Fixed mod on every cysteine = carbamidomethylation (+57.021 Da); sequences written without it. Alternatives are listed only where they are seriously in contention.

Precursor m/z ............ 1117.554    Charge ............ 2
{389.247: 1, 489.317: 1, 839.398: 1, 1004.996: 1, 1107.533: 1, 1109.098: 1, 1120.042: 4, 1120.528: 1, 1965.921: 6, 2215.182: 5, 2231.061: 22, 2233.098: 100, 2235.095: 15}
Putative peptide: VAYSLNGHEFDFIHDVNKK with an M+1 precursor
Estimated confidence: 30%
Alternatives: VAYSLN(+0.98)GHEFDFIHDVNKK - 10%
Observed mass: 2233.093 Da (M+1 peak)
Explained peaks under the best match: y3 (389.25); parent (2233.10)

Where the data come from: The sample analysed here came from Homo sapiens. The sample was digested using trypsin. The mass spectrometer was maXis.